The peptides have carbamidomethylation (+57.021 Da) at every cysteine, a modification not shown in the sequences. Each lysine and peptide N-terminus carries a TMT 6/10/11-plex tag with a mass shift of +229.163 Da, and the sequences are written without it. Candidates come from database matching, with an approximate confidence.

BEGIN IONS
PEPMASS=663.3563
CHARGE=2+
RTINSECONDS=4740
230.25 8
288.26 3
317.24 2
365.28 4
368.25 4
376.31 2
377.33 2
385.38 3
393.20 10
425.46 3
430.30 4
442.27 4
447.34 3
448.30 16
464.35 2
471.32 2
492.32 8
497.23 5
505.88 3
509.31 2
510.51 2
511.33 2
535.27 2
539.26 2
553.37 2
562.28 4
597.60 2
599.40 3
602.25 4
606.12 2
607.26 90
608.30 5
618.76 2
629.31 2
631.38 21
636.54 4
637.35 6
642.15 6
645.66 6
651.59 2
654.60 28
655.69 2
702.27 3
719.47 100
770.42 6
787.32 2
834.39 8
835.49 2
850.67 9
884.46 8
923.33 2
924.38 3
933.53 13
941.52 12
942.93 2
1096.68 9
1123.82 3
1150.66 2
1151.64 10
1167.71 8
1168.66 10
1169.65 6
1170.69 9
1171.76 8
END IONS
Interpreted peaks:
* 288.26 = y2
* 385.38 = y3
* 442.27 = y4
* 719.47 = y6
* 834.39 = y7
* 933.53 = y8
* 393.20 = b1
* 492.32 = b2
* 607.26 = b3
* 770.42 = b4
* 884.46 = b5
* 941.52 = b6
* 1151.64 = b8
* 368.25 = y3-NH3
* 539.26 = y5-NH3
* 924.38 = b6-NH3
* 365.28 = a1
* 464.35 = a2
* 654.60 = parent-H2O^2+
* 608.30 = b3 isotope
* 835.49 = y7 isotope
First choice: YVDYNGPIR
Confidence in the match: 0.99
Alternative assignments: nothing close
Mods: only the fixed ones
Precursor mass error: +0.2 ppm
Share of listed intensity explained: 62%
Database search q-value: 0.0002
Organism: Paratrimastix pyriformis
Observed mass: 1324.698 Da

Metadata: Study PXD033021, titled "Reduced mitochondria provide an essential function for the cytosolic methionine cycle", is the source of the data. The biological material was derived from Paratrimastix pyriformis. Recorded for this sample: material: cells; tmt channels: differential centrifugation subcellular fractions (LOPIT). Protease used: trypsin. Mass spectrometer: Orbitrap Fusion. Fragmentation method: CID. Low-resolution MS/MS; allow 0.5 m/z on fragment masses.